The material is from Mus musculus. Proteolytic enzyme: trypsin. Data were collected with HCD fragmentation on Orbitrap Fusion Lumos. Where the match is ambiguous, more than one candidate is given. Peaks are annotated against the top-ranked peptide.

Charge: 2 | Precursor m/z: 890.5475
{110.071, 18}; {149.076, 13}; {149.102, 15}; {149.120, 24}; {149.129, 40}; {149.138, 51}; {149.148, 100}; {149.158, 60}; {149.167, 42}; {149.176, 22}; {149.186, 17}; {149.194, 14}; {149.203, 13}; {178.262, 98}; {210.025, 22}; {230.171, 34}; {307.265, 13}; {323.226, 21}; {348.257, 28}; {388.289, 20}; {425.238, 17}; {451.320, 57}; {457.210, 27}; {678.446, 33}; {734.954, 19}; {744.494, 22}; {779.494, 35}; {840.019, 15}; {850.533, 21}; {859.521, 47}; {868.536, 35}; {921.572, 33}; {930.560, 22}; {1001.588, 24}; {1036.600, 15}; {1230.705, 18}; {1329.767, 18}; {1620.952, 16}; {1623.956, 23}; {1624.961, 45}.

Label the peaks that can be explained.
451.320	y1
859.521	b5
779.494	y5
921.572	y7
678.446	y4
1001.588	b7
744.494	b4
930.560	b6
850.533	y6
734.954	y9²⁺
1329.767	b11
1230.705	b10
840.019	y11²⁺
1036.600	y8

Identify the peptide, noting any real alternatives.
TPIK[TMTpro]DAATGAVK[TMTpro] (confident)

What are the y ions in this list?
y1, y4, y5, y6, y7, y8, y9 and y11.